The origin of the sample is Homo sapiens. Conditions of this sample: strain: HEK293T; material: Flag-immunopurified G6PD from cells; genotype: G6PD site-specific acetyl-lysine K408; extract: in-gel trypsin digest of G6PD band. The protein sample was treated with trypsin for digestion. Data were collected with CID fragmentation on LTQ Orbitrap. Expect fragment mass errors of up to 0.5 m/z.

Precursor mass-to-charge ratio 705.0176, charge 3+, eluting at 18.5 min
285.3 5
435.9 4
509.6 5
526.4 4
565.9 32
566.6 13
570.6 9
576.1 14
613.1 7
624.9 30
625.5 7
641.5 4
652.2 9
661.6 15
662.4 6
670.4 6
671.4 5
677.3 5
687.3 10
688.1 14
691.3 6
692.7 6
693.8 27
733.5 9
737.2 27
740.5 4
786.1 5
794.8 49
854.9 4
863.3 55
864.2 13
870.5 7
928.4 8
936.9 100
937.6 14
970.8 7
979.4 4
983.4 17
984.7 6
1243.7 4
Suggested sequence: LQFHDVAGDIFHQQC[Carbamidomethyl]K[Methyl]R
Assignment confidence: 0.80
Alternatives: LQFHDVAGDIFHQQC[Carbamidomethyl]KR[Methyl], probability 0.05; none of these, probability 0.15
The doubt is over which residue is modified.
Protein: Glucose-6-phosphate 1-dehydrogenase (G6PD, P11413)
Location: 371-387
Organism: Homo sapiens
Assigned peaks for the leading candidate:
m/z 733.5: y5
m/z 870.5: y6
m/z 435.9: y6^2
m/z 565.9: y8^2
m/z 652.2: y10^2
m/z 687.3: y11^2
m/z 737.2: y12^2
m/z 794.8: y13^2
m/z 863.3: y14^2
m/z 576.1: y14^3
m/z 936.9: y15^2
m/z 624.9: y15^3
m/z 526.4: b4
m/z 641.5: b5
m/z 740.5: b6
m/z 983.4: b9
m/z 1243.7: b11
m/z 661.6: y16-H2O^3